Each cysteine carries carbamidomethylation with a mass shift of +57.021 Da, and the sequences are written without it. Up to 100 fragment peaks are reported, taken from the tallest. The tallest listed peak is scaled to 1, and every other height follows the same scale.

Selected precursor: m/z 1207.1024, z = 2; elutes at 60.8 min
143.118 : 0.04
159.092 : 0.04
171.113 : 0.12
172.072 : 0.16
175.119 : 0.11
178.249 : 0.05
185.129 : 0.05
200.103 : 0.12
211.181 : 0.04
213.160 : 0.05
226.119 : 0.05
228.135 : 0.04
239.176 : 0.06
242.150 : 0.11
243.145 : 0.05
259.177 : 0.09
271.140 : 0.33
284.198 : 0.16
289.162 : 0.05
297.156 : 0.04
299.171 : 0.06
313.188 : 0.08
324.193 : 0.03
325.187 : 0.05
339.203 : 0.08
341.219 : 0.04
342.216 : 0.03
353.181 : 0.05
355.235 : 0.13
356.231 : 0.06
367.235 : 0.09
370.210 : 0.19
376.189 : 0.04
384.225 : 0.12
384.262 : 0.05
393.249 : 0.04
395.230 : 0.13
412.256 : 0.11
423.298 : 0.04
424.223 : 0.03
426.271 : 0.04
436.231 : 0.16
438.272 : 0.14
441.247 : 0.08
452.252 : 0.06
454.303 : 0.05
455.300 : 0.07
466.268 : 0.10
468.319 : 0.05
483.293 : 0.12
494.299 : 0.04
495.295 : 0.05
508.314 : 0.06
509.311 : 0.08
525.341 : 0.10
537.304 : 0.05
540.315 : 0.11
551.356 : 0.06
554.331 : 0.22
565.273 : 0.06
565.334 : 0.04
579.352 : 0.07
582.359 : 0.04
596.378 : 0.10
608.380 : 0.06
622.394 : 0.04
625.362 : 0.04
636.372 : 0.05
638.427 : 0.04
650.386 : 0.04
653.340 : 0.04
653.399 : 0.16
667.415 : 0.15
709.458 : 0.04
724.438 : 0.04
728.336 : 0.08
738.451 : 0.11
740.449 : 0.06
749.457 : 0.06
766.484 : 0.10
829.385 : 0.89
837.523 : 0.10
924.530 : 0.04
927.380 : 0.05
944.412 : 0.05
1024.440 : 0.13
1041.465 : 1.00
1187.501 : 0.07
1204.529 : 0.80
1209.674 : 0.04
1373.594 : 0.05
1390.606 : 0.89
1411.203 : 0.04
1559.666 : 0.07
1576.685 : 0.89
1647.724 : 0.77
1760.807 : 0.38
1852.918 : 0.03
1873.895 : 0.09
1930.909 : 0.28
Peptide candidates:
  VAAQLGLLAWWYPDTYEFNR	0.99
Chemical formula: C116H161N27O30
Mass error: -0.0 ppm
Matched intensity: 70%
Bond coverage: 18 of 19
Residues whose order the peaks leave open: V1-A2
Marked peaks: 143.12 -> a2 | 159.09 -> imm. W | 171.11 -> b2 | 175.12 -> y1 | 185.13 -> internal-LA | 200.10 -> internal-AQ | 242.15 -> b3 | 284.20 -> internal-LGL | 289.16 -> y2 | 299.17 -> internal-QLG | 313.19 -> internal-AQL | 342.22 -> a4 | 353.18 -> b4-NH3 | 355.24 -> internal-GLLA | 370.21 -> b4 | 412.26 -> internal-QLGL | 436.23 -> y3 | 455.30 -> a5 | 466.27 -> b5-NH3 | 483.29 -> b5 | 540.32 -> b6 | 565.27 -> y4 | 636.37 -> b7-NH3 | 653.40 -> b7 | 728.34 -> y5 | 749.46 -> b8-NH3 | 766.48 -> b8 | 829.39 -> y6 | 837.52 -> b9 | 927.38 -> y7-NH3 | 944.41 -> y7 | 1024.44 -> y8-NH3 | 1041.47 -> y8 | 1187.50 -> y9-NH3 | 1204.53 -> y9 | 1209.67 -> b11 | 1390.61 -> y10 | 1559.67 -> y11-NH3 | 1576.69 -> y11 | 1647.72 -> y12 | 1760.81 -> y13 | 1873.90 -> y14 | 1930.91 -> y15
Probable second peptide in the scan: GNVIADGAVFEVTEVTVDTDFGTTYM[Oxidation]KPHLFVK (3+), giving 172.07 -> b2 | 271.14 -> b3 | 384.23 -> b4 | 393.25 -> y3 | 740.45 -> y6

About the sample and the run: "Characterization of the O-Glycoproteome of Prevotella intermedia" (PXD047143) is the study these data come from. Taxon: Prevotella intermedia ATCC 25611 = DSM 20706. Recorded for this sample: strain: ATCC 25611. Proteins were digested with trypsin. Spectrometer: Orbitrap Fusion Lumos.